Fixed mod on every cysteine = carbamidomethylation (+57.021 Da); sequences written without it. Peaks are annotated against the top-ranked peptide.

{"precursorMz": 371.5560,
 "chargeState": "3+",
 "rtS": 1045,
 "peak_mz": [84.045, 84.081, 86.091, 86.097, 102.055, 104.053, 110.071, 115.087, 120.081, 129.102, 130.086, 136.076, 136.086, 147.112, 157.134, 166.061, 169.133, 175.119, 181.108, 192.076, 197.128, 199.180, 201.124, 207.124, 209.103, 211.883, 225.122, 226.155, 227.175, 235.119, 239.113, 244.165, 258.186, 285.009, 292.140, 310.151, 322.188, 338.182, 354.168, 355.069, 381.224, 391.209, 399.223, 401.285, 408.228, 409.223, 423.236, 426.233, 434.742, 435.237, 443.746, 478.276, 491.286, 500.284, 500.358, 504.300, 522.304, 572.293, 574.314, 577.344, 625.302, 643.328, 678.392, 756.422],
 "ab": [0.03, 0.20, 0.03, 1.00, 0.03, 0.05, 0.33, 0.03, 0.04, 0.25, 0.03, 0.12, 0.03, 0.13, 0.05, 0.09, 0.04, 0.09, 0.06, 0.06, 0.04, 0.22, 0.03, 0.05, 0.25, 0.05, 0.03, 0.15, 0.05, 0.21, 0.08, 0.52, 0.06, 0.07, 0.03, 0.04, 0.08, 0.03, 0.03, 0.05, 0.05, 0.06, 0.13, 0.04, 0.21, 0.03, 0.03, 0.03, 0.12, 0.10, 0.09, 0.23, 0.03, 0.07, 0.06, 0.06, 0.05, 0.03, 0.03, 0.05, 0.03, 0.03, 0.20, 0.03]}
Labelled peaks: y1 = 147.112; y2 = 244.165; y3 = 381.224; y4 = 478.276; y5 = 577.344; y6 = 678.392; y7++ = 408.228; y8++ = 443.746; y9++ = 500.284; b2 = 227.175; y1-H2O = 129.102; y1-NH3 = 130.086; y2-H2O = 226.155; y7-H2O++ = 399.223; y8-H2O++ = 434.742; y8-NH3++ = 435.237; y9-H2O++ = 491.286; a2 = 199.180; VP-CO internal = 169.133; AH-CO internal = 181.108; VP internal = 197.128; TV internal = 201.124; PH-CO internal = 207.124; AH internal = 209.103; PH internal = 235.119; HT internal = 239.113; AHT-H2O internal = 292.140; AHT internal = 310.151; LAH internal = 322.188; HTV internal = 338.182; LAHT internal = 423.236; K-NH3 immonium = 84.081; L/I immonium = 86.097; H immonium = 110.071
Possible peptides:
1. LLAHTVPHPK: high
Elemental formula: C52H85N15O12 | Monoisotopic mass: 1111.6502 Da | Error: -3.6 ppm | Protein: Phosphorylase b kinase regulatory subunit alpha, skeletal muscle isoform (Phka1, P18826) | Location: 668-677 | Organism: Mus musculus | Precursor neutral mass: 1111.646 Da | Residues the ladder does not order: none

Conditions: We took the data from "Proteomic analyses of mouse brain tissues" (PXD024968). Sample from Mus musculus. Protein digestion was performed with trypsin. The spectra come from Q Exactive HF, and fragmentation was by HCD.